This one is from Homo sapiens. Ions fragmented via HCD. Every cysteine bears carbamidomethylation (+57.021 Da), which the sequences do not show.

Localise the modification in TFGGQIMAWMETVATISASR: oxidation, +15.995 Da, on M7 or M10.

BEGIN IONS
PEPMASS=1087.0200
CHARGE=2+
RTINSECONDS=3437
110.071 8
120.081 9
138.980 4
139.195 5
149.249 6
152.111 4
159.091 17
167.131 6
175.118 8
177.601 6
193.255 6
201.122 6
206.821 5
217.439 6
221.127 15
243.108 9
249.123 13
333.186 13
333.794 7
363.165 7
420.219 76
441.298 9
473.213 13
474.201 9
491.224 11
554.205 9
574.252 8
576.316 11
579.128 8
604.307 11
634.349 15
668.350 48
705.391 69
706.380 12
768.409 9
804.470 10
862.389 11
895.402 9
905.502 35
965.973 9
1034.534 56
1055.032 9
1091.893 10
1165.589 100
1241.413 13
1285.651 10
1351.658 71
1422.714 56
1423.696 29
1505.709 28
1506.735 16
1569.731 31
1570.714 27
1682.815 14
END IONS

y11 at 1165.589, y12 at 1351.658 and y13 at 1422.714 can be explained by M7 but not by M10. M7 carries the modification: TFGGQIM[Oxidation]AWMETVATISASR.

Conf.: 0.99
Peak annotations: immonium F = 120.08; immonium W = 159.09; y1 = 175.12; internal TV = 201.12; a2 = 221.13; internal GGQ = 243.11; b2 = 249.12; y3 = 333.19; b4 = 363.17; y4 = 420.22; b5-H2O = 473.21; b5-NH3 = 474.20; b5 = 491.22; b6 = 604.31; y6 = 634.35; y7 = 705.39; y9 = 905.50; y10 = 1034.53; y11 = 1165.59; y12 = 1351.66; y13 = 1422.71; y14 = 1569.73; y15 = 1682.82